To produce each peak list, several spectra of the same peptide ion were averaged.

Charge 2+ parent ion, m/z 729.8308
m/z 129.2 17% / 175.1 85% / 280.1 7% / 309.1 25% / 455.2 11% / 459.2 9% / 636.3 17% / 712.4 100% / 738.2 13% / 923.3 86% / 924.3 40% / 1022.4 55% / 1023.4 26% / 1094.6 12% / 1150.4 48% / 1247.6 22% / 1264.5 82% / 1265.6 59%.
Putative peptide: GHNGAVWTC(+57.02)DVSR (prob. 99%)
Calculated mass: 1457.6470 Da | Bonds covered: 6 of 12
Peak labels: [(923.3, "y7"), (175.1, "y1"), (1264.5, "y11"), (1265.6, "y11+i"), (1022.4, "y8"), (1150.4, "y10"), (924.3, "y7+i"), (1023.4, "y8+i"), (309.1, "b3"), (1247.6, "y11-NH3"), (636.3, "y5"), (459.2, "y4-NH3")]

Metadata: Species sampled: Zea mays. Note that fragmentation was by HCD. Fragment masses are of low resolution, good to about 0.5 m/z.